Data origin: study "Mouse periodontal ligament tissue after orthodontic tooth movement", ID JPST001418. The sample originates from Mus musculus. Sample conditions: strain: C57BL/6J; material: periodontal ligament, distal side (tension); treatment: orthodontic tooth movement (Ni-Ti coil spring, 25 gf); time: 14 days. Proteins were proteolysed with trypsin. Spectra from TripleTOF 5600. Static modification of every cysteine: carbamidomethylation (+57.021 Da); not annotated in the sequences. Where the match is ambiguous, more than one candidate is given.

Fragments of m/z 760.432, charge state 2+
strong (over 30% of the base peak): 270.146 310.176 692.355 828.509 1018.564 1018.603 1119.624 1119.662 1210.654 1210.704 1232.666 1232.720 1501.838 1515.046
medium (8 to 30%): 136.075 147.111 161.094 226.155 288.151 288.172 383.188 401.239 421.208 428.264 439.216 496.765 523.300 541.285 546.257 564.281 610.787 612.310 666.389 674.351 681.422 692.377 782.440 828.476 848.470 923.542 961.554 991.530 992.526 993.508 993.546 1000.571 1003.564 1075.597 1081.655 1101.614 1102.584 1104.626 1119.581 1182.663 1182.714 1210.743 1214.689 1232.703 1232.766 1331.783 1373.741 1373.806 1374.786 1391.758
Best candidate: STVLTGLRPGVEYK [0.99]
PTMs: none
Matched intensity: 43%
Bonds covered: 10 of 13
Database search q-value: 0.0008
Observed mass: 1518.849 Da
What each peak is: 147.111 [y1]; 310.176 [y2]; 439.216 [y3]; 692.355 [y6]; 848.470 [y7]; 961.554 [y8]; 1018.564 [y9]; 1119.624 [y10]; 1232.703 [y11]; 1331.783 [y12]; 666.389 [y12²⁺]; 288.151 [b3]; 401.239 [b4]; 828.509 [b8]; 1081.655 [b11]; 1373.741 [b13]; 421.208 [y3-H2O]; 674.351 [y6-H2O]; 1000.571 [y9-H2O]; 1101.614 [y10-H2O]; 1102.584 [y10-NH3]; 1214.689 [y11-H2O]; 270.146 [b3-H2O]; 161.094 [a2]; 428.264 [int TGLR]; 546.257 [int PGVEY]; 136.075 [immonium Y]